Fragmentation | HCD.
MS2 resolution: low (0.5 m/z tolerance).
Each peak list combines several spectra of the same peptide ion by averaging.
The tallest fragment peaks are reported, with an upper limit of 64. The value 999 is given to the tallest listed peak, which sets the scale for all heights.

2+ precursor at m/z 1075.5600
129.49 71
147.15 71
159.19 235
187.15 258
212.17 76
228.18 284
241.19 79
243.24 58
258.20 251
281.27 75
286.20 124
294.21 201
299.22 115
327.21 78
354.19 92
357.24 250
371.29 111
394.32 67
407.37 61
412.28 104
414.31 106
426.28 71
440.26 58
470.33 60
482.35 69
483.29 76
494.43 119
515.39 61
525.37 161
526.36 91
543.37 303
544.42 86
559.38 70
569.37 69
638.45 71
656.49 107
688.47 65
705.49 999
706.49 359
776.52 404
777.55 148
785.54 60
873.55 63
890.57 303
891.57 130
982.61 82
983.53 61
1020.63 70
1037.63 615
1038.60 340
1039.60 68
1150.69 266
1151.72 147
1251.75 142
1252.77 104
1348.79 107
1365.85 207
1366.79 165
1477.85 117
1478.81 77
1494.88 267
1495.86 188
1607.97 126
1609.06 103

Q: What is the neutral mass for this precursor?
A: The expression (m/z − 1.00728) × 2 evaluates to 2149.105 Da.

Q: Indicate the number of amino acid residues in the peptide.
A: Length: 19 residues.

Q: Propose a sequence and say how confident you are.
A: SVVQEIENTIFNAPNSLFK, high

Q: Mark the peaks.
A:
- 147.15: y1
- 159.19: a2
- 187.15: b2
- 258.20: a3
- 286.20: b3
- 294.21: y2
- 407.37: y3
- 414.31: b4
- 494.43: y4
- 515.39: a5
- 525.37: b5-H2O
- 543.37: b5
- 544.42: b5 iso1
- 638.45: b6-H2O
- 656.49: b6
- 688.47: y6-NH3
- 705.49: y6
- 706.49: y6 iso1
- 776.52: y7
- 777.55: y7 iso1
- 785.54: b7
- 873.55: y8-NH3
- 890.57: y8
- 891.57: y8 iso1
- 982.61: b9-H2O or y17++
- 1020.63: y9-NH3
- 1037.63: y9
- 1038.60: y9 iso1
- 1150.69: y10
- 1151.72: y10 iso1
- 1251.75: y11
- 1252.77: y11 iso1
- 1348.79: y12-NH3
- 1365.85: y12
- 1366.79: y12 iso1
- 1477.85: y13-NH3
- 1478.81: y13-NH3 iso1
- 1494.88: y13
- 1495.86: y13 iso1
- 1607.97: y14
- 1609.06: y14 iso1

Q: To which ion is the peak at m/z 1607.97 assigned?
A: The m/z 1607.97 peak is y14, meaning the last 14 residues (IENTIFNAPNSLFK), charge 1+.

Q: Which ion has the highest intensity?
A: The peak at m/z 705.49 is the ion y6, which here means the last 6 residues (PNSLFK), charge 1+.

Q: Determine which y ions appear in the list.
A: y1, y2, y3, y4, y6, y7, y8, y9, y10, y11, y12, y13 and y14.

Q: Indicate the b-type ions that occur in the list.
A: b2, b3, b4, b5, b6 and b7.